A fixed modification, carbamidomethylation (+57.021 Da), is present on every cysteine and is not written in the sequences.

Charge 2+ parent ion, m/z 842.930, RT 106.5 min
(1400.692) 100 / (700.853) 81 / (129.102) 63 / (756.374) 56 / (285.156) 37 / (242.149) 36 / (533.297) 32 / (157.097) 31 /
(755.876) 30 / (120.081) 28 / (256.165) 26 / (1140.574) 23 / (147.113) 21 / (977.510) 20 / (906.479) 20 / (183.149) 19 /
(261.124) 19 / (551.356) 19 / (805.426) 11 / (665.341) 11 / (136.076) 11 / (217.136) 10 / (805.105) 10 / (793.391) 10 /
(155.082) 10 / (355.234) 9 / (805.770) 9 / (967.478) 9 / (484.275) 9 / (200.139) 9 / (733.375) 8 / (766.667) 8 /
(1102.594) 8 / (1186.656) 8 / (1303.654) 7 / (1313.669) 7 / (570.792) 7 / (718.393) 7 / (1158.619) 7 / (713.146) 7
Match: (+43.01)-IQPYYALQHSFFK
Chance of being right: 99%
Modified residues: carbamylation on the N-terminus; Elemental formula: C82H113N19O20; Matched intensity: 72%; Bond coverage: 9 of 12; Species: Homo sapiens; Neutral mass: 1683.845 Da; Order not fixed by the main ion series: H9-F12
Fragment ions:
(1400.692) 100 y11 / (700.853) 81 y11²⁺ / (129.102) 63 a1 / (756.374) 56 y12-NH3²⁺ / (285.156) 37 b2 / (242.149) 36 LQ internal / (533.297) 32 unknown / (157.097) 31 b1 /
(755.876) 30 y12-H2O²⁺ / (120.081) 28 imm F / (256.165) 26 unknown / (1140.574) 23 y9 / (147.113) 21 y1 / (977.510) 20 y8 / (906.479) 20 y7 / (183.149) 19 unknown /
(261.124) 19 PY internal / (551.356) 19 unknown / (805.426) 11 unknown / (665.341) 11 y5 / (136.076) 11 imm Y / (217.136) 10 unknown / (805.105) 10 unknown / (793.391) 10 y6 /
(155.082) 10 unknown / (355.234) 9 unknown / (805.770) 9 unknown / (967.478) 9 unknown / (484.275) 9 unknown / (200.139) 9 unknown / (733.375) 8 unknown / (766.667) 8 unknown /
(1102.594) 8 unknown / (1186.656) 8 unknown / (1303.654) 7 y10 / (1313.669) 7 unknown / (570.792) 7 y9²⁺ / (718.393) 7 unknown / (1158.619) 7 unknown / (713.146) 7 unknown

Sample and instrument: The origin of the sample is Homo sapiens. Conditions of this sample: strain: U2OS; treatment: untreated; time: 0 h; extract: His10-SUMO-2 conjugate purification (denaturing). The digestion used trypsin. Which fragmentation method? HCD.